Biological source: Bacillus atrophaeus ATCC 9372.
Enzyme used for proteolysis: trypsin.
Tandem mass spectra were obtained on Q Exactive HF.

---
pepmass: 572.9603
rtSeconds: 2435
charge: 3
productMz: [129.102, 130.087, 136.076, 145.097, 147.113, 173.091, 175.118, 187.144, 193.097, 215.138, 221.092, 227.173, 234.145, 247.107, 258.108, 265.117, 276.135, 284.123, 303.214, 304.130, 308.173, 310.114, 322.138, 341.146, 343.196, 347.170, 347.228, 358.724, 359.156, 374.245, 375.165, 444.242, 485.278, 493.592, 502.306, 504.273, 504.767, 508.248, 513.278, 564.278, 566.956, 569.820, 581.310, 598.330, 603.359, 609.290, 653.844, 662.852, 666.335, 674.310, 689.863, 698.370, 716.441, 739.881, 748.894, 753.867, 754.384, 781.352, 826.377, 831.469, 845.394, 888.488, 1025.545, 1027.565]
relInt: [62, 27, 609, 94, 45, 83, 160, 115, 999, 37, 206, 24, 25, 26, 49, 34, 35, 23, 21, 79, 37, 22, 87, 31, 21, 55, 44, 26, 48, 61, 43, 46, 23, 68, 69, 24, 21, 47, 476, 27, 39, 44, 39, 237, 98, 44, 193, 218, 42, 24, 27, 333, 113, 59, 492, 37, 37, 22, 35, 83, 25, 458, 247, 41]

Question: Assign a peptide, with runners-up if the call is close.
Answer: GYTAEGIHGDLTQAKR - confident

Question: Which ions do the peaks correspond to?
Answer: y1+ (175.118), y2+ (303.214), y4+ (502.306), y5+ (603.359), y6+ (716.441), y6++ (358.724), y7+ (831.469), y8+ (888.488), y9+ (1025.545), y9++ (513.278), y10++ (569.820), y11++ (598.330), y12++ (662.852), y13++ (698.370), y14++ (748.894), b2+ (221.092), b3+ (322.138), y4-NH3+ (485.278), y9-H2O++ (504.273), y9-NH3++ (504.767), y12-H2O++ (653.844), y13-NH3++ (689.863), y14-H2O++ (739.881), b3-H2O+ (304.130), b4-H2O+ (375.165), b7-H2O+ (674.310), a2+ (193.097), p-H2O+++ (566.956), internal-TA-CO (145.097), internal-TA (173.091), internal-LT-CO (187.144), internal-LT (215.138), internal-YT-H2O (247.107), internal-AEG (258.108), internal-YT (265.117), internal-GIH (308.173), internal-HGD (310.114), internal-LTQ (343.196), internal-TAEG (359.156), Imm-Y (136.076)